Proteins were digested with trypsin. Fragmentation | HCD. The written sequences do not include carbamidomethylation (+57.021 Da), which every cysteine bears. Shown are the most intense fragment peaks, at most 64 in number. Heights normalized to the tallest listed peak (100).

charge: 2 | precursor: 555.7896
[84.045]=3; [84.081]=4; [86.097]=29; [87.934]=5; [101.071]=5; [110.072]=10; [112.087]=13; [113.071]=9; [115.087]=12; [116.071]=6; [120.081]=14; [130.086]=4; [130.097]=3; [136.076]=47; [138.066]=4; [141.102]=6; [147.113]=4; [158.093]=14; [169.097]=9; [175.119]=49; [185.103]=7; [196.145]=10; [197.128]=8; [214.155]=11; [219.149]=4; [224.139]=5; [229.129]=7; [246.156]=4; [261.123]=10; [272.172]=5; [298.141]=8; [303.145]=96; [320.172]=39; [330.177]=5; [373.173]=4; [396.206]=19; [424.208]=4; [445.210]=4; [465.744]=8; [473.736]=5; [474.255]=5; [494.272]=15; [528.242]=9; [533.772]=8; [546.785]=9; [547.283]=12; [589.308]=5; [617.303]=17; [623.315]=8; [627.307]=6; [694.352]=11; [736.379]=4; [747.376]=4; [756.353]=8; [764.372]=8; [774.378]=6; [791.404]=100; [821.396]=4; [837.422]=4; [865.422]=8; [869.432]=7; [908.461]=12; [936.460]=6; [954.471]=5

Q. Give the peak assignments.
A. 175.12: y1 +R; 246.16: y2 +A; 494.27: y4 +FT; 623.32: y5 +E; 694.35: y6 +A; 791.40: y7 +P; 396.21: y7(2+); 474.26: y8(2+) +R; 320.17: b2 +YR; 617.30: b5 +PAE; 764.37: b6 +F; 865.42: b7 +T; 936.46: b8 +A; 158.09: y1-NH3; 229.13: y2-NH3; 330.18: y3-NH3; 774.38: y7-NH3; 465.74: y8-NH3(2+); 303.15: b2-NH3; 424.21: b7-H2O(2+); 589.31: a5; 736.38: a6; 837.42: a7; 908.46: a8; 546.79: parent-H2O(2+); 141.10: int(PA-CO); 169.10: int(PA); 298.14: int(PAE); 445.21: int(PAEF); 84.05: imm. E-H2O; 112.09: imm. R-NH3; 120.08: imm. F; 136.08: imm. Y; 547.28: parent-H2O(2+) 13C

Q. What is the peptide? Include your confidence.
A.
1. YRPAEFTAR 0.99

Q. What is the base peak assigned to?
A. The ion y7 gives the peak at m/z 791.404; it corresponds to the last 7 residues (PAEFTAR), charge 1+.